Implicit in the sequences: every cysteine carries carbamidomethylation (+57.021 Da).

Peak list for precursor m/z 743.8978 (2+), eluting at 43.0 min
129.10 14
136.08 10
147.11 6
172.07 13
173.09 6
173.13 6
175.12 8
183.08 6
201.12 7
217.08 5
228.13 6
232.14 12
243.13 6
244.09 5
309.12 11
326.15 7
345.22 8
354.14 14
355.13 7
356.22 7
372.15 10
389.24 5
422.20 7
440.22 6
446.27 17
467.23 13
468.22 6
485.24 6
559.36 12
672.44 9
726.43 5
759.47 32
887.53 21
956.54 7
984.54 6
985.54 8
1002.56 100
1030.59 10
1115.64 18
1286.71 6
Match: EAGNIN[Deamidated]QSLLTLGR
Match probability: 99%
Formula: C62H107N19O23
Matched intensity: 75%
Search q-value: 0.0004
Protein: Kinesin-like protein KIF11 (KIF11, P52732)
Taxon: Homo sapiens
Residues the ladder does not order: E1-A2, G3-N4
What each peak is:
172.07,int(GN)
173.09,a(2)
173.13,int(SL-28)
175.12,y(1)
183.08,b(2)-18
201.12,int(SL)
228.13,int(NI)
232.14,y(2)
244.09,int(N[Deamidated]Q)
345.22,y(3)
354.14,b(4)-18
355.13,b(4)-17
372.15,b(4)
446.27,y(4)
467.23,b(5)-18
559.36,y(5)
672.44,y(6)
759.47,y(7)
887.53,y(8)
984.54,y(9)-18
985.54,y(9)-17
1002.56,y(9)
1115.64,y(10)
1286.71,y(12)

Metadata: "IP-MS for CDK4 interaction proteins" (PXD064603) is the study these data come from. Source organism: Homo sapiens. Flag immunoprecipitation-mass spectrometry was used to find proteins that interact with CDK4, seeking deubiquitinases that control CDK4 stability. HEK-293T cells were transfected with Flag-tagged CDK4 or an empty Flag vector and the anti-Flag pull-downs were compared. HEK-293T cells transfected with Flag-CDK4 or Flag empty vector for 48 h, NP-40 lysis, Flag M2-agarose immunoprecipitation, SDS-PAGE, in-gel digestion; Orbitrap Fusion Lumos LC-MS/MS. The sample: strain: HEK-293T; material: cells; genotype: Flag-CDK4 overexpression; treatment: anti-Flag immunoprecipitation; time: 48 h after transfection; extract: Flag M2-agarose pull-down, SDS-PAGE. Digestion of the proteins employed trypsin. These are HCD spectra acquired on Orbitrap Fusion Lumos.